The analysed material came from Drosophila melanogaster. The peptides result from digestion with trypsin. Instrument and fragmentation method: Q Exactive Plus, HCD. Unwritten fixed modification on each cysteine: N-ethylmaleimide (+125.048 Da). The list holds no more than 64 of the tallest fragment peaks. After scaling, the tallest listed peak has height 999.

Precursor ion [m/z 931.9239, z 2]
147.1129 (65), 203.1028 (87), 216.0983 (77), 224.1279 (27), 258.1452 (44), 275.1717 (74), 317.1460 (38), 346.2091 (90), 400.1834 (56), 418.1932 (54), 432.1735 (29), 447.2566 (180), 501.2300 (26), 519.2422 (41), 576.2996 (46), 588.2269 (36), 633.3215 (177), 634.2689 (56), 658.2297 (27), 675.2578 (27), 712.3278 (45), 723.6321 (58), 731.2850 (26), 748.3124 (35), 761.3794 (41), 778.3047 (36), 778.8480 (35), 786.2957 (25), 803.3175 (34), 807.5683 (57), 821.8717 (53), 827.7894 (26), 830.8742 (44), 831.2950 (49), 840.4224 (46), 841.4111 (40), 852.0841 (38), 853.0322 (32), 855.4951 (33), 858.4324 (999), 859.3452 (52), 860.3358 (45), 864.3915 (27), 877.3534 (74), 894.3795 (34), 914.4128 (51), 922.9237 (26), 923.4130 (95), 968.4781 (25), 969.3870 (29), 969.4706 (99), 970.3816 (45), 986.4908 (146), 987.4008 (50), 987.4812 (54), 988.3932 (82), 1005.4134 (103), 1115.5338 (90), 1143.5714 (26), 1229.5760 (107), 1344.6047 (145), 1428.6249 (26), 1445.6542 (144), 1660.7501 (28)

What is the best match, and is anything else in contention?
{"TTSQTDNEQPQGETAQK": "99%"}

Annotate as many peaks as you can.
  147.1129 y1+
  203.1028 b2+
  216.0983 SQ internal
  258.1452 y2-NH3+
  275.1717 y2+
  317.1460 TSQ internal
  346.2091 y3+
  400.1834 b4-H2O+
  418.1932 b4+
  432.1735 SQTD internal
  447.2566 y4+
  501.2300 b5-H2O+
  519.2422 b5+
  576.2996 y5+
  633.3215 y6+
  634.2689 b6+
  731.2850 b7-NH3+
  748.3124 b7+
  761.3794 y7+
  778.8480 y14-NH3++
  821.8717 y15-H2O++
  830.8742 y15++
  840.4224 y8-H2O+
  841.4111 y8-NH3+
  858.4324 y8+
  859.3452 b8-H2O+
  860.3358 b8-NH3+
  877.3534 b8+
  922.9237 precursor-H2O++
  923.4130 precursor-NH3++
  968.4781 y9-H2O+
  969.4706 y9-NH3+
  986.4908 y9+
  987.4008 b9-H2O+
  988.3932 b9-NH3+
  1005.4134 b9+
  1115.5338 y10+
  1229.5760 y11+
  1344.6047 y12+
  1428.6249 y13-NH3+
  1445.6542 y13+
  1660.7501 y15+

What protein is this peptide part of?
LD30155p (lost, Q9VN21), residues 312 to 328.

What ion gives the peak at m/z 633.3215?
The ion observed at m/z 633.3215 is y6+. It represents the last 6 residues (GETAQK), charge 1+.

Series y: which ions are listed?
y1, y2, y3, y4, y5, y6, y7, y8, y9, y10, y11, y12, y13 and y15.